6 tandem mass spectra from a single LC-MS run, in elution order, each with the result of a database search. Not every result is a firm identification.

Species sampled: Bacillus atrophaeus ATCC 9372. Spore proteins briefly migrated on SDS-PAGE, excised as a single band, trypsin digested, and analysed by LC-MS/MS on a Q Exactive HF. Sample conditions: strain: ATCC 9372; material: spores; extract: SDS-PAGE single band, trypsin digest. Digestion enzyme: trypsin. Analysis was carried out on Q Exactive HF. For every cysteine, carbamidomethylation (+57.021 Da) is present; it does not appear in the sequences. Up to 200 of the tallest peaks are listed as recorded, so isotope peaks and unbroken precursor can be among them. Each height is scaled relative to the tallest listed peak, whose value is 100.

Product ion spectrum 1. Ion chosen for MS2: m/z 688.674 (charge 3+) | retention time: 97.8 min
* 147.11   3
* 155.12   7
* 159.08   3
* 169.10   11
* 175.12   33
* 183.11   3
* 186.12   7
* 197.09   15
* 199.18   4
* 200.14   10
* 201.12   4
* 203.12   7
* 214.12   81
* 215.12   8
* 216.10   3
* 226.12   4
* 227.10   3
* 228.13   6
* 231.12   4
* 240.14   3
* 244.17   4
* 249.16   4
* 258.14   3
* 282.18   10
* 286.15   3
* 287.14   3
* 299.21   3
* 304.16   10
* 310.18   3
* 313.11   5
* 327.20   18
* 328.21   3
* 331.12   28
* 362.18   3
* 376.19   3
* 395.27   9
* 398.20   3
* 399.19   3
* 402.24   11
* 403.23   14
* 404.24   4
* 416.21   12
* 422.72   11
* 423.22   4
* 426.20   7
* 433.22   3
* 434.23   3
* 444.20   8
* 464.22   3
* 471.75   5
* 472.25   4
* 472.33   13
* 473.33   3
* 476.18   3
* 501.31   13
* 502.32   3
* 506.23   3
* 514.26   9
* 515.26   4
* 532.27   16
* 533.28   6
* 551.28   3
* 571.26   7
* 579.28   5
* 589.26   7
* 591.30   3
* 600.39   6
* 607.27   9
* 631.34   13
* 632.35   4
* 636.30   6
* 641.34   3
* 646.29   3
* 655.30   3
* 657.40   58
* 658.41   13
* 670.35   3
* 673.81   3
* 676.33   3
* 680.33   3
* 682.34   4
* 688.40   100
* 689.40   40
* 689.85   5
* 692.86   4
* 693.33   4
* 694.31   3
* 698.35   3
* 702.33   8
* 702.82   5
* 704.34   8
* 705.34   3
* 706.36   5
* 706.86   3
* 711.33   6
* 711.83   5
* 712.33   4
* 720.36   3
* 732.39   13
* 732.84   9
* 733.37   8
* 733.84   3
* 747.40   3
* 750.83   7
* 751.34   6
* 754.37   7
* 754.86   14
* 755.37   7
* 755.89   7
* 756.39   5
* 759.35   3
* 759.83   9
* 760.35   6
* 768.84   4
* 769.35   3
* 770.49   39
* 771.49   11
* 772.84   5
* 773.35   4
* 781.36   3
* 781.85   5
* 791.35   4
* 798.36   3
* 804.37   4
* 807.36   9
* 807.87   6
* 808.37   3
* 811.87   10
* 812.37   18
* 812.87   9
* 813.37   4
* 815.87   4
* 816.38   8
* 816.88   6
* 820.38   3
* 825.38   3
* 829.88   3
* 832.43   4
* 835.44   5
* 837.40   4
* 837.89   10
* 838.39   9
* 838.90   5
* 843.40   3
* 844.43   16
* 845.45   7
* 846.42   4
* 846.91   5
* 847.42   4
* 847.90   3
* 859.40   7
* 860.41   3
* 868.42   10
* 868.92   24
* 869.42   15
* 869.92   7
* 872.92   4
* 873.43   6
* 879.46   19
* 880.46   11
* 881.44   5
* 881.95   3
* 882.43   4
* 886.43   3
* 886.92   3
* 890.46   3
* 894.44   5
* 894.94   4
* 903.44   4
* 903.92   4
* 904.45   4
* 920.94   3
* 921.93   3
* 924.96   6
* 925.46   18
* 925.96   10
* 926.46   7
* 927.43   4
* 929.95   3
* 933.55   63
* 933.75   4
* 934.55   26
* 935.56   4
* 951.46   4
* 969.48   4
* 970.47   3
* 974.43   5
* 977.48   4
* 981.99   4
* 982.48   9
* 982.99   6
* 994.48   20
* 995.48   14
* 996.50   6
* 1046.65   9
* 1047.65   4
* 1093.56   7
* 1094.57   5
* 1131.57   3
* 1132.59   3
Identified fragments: 175.12 [y1 +R] | 403.23 [y3 +LD] | 837.89 [y14++] | 894.44 [y15++ +L] | 159.08 [b2 +TG] | 444.20 [b5 +DLG] | 607.27 [b6 +Y] | 720.36 [b7 +L] | 1093.56 [y9-H2O] | 426.20 [b5-H2O] | 589.26 [b6-H2O] | 702.33 [b7-H2O] | 416.21 [a5] | 894.94 [y15++ 13C] | 1094.57 [y9-H2O 13C]
Match: TGDLGYLDDEGFLYVLDR picked at isotope +3 (possible)
Observed mass: 2063.000 Da (M+3 peak)

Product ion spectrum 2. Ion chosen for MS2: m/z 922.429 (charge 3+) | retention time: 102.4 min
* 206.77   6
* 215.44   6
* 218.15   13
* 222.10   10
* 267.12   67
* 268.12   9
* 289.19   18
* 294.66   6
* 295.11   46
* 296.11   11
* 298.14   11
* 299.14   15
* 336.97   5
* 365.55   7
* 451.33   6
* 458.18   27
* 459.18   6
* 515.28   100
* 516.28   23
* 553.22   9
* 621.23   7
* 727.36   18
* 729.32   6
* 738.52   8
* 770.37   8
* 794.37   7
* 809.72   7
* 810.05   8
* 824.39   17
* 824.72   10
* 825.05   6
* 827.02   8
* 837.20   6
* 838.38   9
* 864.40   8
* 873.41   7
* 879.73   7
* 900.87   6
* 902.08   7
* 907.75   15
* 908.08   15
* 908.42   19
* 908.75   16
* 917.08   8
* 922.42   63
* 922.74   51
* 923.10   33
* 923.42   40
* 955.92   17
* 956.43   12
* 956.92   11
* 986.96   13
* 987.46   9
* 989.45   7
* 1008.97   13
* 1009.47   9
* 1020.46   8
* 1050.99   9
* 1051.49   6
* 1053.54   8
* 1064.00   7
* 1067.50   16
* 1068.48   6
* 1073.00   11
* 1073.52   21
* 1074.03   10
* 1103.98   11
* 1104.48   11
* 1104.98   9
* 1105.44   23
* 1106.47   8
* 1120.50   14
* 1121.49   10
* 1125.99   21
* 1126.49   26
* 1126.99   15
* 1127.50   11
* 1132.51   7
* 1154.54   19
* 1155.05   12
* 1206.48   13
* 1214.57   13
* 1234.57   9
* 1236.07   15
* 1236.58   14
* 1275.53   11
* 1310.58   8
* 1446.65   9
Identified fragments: 218.15 [y2 +AK] | 289.19 [y3 +A] | 515.28 [y5 +PE] | 727.36 [y7 +PD] | 1105.44 [y10 +PD[Cation:Ca]Q] | 553.22 [y10++] | 1206.48 [y11 +T] | 1008.97 [y18++] | 1073.00 [y19++ +K] | 1154.54 [y20++ +Y] | 1236.07 [y21++ +Y] | 824.39 [y21+++] | 295.11 [b2 +MY] | 458.18 [b3 +Y] | 621.23 [b4 +Y] | 1120.50 [b8] | 955.92 [b15++] | 1068.48 [b17++ +QP] | 1125.99 [b18++ +D] | 838.38 [y8-NH3] | 1064.00 [y19-H2O++] | 267.12 [a2] | 922.42 [parent+++] | 298.14 [int PEA] | 268.12 [a2 13C] | 296.11 [b2 13C] | 516.28 [y5 13C] | 824.72 [y21+++ 13C] | 825.05 [y21+++ 13C2] | 956.43 [b15++ 13C] | 1009.47 [y18++ 13C] | 1126.49 [b18++ 13C] | 1126.99 [b18++ 13C2] | 1236.58 [y21++ 13C]
Match: MYYYKEELINVITPDQPDPEAAK plus a calcium ion in place of two protons (+37.947 Da), site not determined (probable)
Taxon: Bacillus atrophaeus; Observed mass: 2764.265 Da

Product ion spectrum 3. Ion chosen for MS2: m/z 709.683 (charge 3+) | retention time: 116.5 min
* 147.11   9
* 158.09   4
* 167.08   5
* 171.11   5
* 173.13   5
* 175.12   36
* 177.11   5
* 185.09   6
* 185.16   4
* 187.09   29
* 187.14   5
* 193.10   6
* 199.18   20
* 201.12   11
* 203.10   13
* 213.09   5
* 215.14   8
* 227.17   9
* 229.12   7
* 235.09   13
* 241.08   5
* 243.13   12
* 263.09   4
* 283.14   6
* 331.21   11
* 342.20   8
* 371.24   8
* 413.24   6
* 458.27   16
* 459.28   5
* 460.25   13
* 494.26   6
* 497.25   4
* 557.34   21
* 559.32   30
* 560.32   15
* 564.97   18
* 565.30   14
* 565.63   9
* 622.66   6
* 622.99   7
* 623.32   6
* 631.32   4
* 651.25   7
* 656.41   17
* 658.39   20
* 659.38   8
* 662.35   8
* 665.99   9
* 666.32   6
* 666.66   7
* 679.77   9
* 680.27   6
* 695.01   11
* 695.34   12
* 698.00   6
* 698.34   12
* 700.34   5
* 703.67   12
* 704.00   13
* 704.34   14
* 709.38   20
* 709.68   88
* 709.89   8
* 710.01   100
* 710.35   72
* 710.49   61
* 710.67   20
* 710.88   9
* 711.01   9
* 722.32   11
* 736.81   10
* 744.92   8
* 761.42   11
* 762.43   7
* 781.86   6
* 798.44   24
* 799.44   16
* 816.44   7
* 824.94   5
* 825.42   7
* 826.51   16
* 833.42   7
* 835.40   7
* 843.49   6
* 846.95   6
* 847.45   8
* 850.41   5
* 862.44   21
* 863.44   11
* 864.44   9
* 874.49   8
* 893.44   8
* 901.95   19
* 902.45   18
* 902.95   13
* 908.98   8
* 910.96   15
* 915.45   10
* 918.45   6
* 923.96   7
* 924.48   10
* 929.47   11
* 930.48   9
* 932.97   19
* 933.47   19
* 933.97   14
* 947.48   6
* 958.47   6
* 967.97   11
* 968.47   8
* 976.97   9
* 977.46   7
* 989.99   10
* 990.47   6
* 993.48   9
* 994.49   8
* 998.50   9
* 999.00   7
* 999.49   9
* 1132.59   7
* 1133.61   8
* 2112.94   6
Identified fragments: 175.12 [y1 +R] | 371.24 [y3 +PV] | 458.27 [y4 +S] | 557.34 [y5 +V] | 656.41 [y6 +V] | 826.51 [y8 +GI] | 497.25 [y9++ +E[Cation:K]] | 744.92 [y14++] | 846.95 [y16++ +GF] | 932.97 [y18++ +GD] | 998.50 [y19++ +M] | 263.09 [b2 +MM] | 158.09 [y1-NH3] | 923.96 [y18-H2O++] | 924.48 [y18-NH3++] | 989.99 [y19-NH3++] | 235.09 [a2] | 703.67 [parent-H2O+++] | 709.68 [parent+++] | 704.00 [parent-H2O+++ 13C] | 704.34 [parent-H2O+++ 13C2] | 710.01 [parent+++ 13C] | 710.35 [parent+++ 13C2] | 847.45 [y16++ 13C] | 933.47 [y18++ 13C] | 933.97 [y18++ 13C2] | 999.00 [y19++ 13C]
Match: MMGDGFAILPTEGIVVSPVR with a potassium ion in place of a proton (+37.956 Da) (unlocalised) (probable)
Taxon: Bacillus atrophaeus; Observed mass: 2126.027 Da

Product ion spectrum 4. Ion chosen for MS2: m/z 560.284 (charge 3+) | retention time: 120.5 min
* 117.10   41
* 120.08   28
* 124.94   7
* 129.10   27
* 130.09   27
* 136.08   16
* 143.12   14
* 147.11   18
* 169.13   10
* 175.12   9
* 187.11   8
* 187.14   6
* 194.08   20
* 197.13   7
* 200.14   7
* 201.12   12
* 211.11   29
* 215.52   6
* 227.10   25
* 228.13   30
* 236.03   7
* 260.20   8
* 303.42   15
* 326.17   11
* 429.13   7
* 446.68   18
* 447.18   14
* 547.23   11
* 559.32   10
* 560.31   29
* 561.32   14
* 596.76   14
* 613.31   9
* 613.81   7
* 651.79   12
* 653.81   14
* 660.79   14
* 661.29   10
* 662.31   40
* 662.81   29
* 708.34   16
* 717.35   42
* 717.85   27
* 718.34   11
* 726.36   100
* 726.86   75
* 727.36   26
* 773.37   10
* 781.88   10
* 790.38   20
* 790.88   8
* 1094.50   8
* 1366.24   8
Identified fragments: 147.11 [y1 +K] | 260.20 [y2 +I] | 613.31 [y10++] | 726.36 [y12++ +PE] | 790.38 [y13++ +Q] | 228.13 [b2 +VQ] | 129.10 [y1-H2O] | 130.09 [y1-NH3] | 717.35 [y12-H2O++] | 781.88 [y13-NH3++] | 211.11 [b2-NH3] | 200.14 [a2] | 187.11 [int SV] | 227.10 [int PE] | 326.17 [int PEV] | 613.81 [y10++ 13C] | 717.85 [y12-H2O++ 13C] | 726.86 [y12++ 13C] | 727.36 [y12++ 13C2] | 790.88 [y13++ 13C]
Match: VQPEVWDVLESVIK with a calcium ion in place of two protons (+37.947 Da); the site is not settled (possible)
Observed mass: 1677.830 Da

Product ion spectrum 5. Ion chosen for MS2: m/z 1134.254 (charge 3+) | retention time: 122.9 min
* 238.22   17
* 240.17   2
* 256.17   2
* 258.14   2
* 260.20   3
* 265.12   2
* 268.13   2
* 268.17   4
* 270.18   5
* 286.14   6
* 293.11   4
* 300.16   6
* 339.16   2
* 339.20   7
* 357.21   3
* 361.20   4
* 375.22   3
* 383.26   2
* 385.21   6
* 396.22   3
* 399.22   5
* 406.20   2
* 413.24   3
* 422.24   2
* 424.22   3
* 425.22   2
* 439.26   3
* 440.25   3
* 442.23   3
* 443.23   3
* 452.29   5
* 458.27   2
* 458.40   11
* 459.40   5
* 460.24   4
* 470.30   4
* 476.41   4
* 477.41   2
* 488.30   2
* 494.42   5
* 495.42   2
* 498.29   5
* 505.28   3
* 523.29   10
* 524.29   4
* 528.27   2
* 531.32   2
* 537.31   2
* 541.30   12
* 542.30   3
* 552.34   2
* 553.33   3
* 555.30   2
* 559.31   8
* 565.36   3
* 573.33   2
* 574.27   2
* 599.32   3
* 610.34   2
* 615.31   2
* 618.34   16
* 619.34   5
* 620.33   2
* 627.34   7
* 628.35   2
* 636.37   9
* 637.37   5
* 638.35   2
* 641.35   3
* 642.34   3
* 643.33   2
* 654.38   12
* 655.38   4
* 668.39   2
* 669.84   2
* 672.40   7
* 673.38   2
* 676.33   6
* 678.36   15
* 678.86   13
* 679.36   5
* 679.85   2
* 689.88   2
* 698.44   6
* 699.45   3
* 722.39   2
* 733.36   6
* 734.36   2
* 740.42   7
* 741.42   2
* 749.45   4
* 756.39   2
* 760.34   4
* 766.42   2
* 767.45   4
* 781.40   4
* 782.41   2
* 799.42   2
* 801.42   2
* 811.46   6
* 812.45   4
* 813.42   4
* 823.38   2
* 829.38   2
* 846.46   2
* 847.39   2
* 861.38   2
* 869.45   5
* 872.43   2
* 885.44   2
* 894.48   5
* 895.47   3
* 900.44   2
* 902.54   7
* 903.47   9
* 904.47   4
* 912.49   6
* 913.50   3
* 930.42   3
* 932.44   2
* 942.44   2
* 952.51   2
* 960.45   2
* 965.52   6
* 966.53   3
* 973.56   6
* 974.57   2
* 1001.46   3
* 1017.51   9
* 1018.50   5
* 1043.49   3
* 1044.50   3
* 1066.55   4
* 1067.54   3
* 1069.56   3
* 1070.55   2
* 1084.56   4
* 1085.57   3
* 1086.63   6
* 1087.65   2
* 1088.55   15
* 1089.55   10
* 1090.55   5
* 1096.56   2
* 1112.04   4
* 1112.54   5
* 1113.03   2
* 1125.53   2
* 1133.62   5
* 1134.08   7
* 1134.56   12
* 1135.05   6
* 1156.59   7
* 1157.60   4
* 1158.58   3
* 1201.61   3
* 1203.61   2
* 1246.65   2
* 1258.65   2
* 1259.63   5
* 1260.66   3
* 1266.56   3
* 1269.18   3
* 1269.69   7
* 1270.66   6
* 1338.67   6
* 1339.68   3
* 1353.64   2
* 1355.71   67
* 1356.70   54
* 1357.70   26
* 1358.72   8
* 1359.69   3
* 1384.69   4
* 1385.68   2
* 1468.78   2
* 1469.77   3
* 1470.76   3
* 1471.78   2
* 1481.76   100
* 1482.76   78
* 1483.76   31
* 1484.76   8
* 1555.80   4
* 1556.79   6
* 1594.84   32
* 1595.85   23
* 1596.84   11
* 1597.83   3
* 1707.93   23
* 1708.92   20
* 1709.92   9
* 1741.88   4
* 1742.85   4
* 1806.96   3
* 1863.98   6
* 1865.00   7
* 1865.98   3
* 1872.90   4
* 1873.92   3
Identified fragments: 361.20 [y2 +WR] | 618.34 [y5 +GSI] | 733.36 [y6 +D] | 846.46 [y7 +I] | 903.47 [y8 +G] | 1017.51 [y9 +N] | 1088.55 [y10 +A] | 1258.65 [y12 +GI] | 1355.71 [y13 +P] | 678.36 [y13++] | 1468.78 [y14 +L] | 1555.80 [y15 +S] | 1741.88 [y17 +GE] | 1872.90 [y18 +M] | 300.16 [b3 +GIE] | 399.22 [b4 +V] | 498.29 [b5 +V] | 627.34 [b6 +E] | 740.42 [b7 +L] | 811.46 [b8 +A] | 912.49 [b9 +T] | 885.44 [y8-H2O] | 1338.67 [y13-NH3] | 669.84 [y13-NH3++] | 894.48 [b9-H2O] | 965.52 [b10-H2O] | 470.30 [a5] | 258.14 [int GSI] | 268.17 [int LPG] | 286.14 [int GID] | 357.21 [int LATA] | 413.24 [int VELA] | 443.23 [int PTLM] | 574.27 [int PTLMM] | 619.34 [y5 13C] | 628.35 [b6 13C] | 678.86 [y13++ 13C] | 679.36 [y13++ 13C2] | 741.42 [b7 13C] | 895.47 [b9-H2O 13C] | 966.53 [b10-H2O 13C] | 1089.55 [y10 13C] | 1090.55 [y10 13C2] | 1339.68 [y13-NH3 13C] | 1356.70 [y13 13C] | 1357.70 [y13 13C2] | 1873.92 [y18 13C]
Match: GIEVVELATATPTLMMGESLPGIANGIDGSIWR picked at isotope +2 (confident)
Taxon: Bacillus atrophaeus; Observed mass: 3399.740 Da (M+2 peak)

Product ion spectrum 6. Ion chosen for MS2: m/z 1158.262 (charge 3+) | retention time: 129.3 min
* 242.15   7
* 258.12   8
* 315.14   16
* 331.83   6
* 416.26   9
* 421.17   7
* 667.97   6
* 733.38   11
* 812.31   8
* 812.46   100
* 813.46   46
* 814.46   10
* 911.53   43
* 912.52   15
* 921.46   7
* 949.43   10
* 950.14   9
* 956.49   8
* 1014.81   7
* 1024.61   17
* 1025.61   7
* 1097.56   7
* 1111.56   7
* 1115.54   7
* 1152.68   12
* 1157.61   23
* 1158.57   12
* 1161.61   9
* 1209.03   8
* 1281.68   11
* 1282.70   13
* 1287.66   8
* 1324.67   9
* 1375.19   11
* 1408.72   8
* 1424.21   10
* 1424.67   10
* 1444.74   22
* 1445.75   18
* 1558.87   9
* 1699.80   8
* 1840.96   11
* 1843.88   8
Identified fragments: 1424.21 [y25++] | 258.12 [b2 +AW] | 315.14 [b3 +G] | 1444.74 [b13] | 1840.96 [b17] | 1445.75 [b13 13C]
Match: AWGVPIPVFYAENGEPIITDETIEHVSALFR picked at isotope +2 (possible) or SQSSNDTFPTAMHVAGVLAIYEQLVPALDQLR picked at isotope +1 (unlikely)
The evidence is split between these peptides.
Observed mass: 3471.764 Da (M+2 peak)